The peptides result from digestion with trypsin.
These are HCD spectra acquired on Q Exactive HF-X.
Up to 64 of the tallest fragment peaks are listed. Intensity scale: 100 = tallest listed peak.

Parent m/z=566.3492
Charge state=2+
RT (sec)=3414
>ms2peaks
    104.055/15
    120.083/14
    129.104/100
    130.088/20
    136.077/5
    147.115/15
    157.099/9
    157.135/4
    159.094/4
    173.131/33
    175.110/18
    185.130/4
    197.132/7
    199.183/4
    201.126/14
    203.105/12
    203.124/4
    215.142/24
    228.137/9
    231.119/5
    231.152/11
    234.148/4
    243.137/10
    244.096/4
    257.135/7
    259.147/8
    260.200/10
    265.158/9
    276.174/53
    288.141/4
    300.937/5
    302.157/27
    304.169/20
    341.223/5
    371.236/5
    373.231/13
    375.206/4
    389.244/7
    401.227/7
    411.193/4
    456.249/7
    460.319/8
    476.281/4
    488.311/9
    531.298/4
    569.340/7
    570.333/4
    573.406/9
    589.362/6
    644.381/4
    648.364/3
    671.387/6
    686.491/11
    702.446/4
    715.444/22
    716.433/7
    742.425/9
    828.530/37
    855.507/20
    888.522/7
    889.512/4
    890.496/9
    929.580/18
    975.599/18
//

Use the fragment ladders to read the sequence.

Precursor (2+) at m/z 566.3492: neutral mass 1130.684 Da.

Reading from the C-terminal end, the y series starts at water plus a proton (19.018):
y1 147.115: +128.097 = K
y2 260.200: +113.085 = L/I
y3 389.244: +129.044 = E
y4 488.311: +99.067 = V
y6 715.444: +227.133 = a mass that would fit A + R, or L/I + N, or Q + V
y7 828.530: +113.086 = L/I
y8 975.599: +147.069 = F
Delta (MH+ - last y): 156.09 = a mass that would fit R, or G + V

b series, read from the N-terminus, starting from a proton (1.007):
b(n) 157.099: +156.092 = a mass that would fit R, or G + V
b(n) 304.169: +147.070 = F
b(n) 531.298: +227.129 = a mass that would fit A + R, or L/I + N, or Q + V
b(n) 644.381: +113.083 = L/I

b 531.298 plus y 715.444 differs from the neutral mass plus two protons by 114.04 = N

Sequence with mass gaps: {156.092}FLNLVELK. Mass does not tell L from I, so L stands for either.

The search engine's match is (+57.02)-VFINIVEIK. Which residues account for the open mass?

156.092 = (+57.02)-V (calculated 156.090)
The peptide's calculated mass is 1130.670 Da.

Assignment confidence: highly likely
Peak labels: {"F immonium": 120.083, "a(1)": 129.104, "y(1)-NH3": 130.088, "y(1)": 147.115, "b(1)": 157.099, "EI-CO internal": 215.142, "IN internal": 228.137, "EI internal": 243.137, "y(2)": 260.200, "a(2)": 276.174, "b(2)": 304.169, "INI internal": 341.223, "y(3)-H2O": 371.236, "FIN internal": 375.206, "y(3)": 389.244, "NIVE internal": 456.249, "y(4)": 488.311, "b(4)": 531.298, "b(5)": 644.381, "y(6)": 715.444, "y(7)": 828.530, "y(8)": 975.599}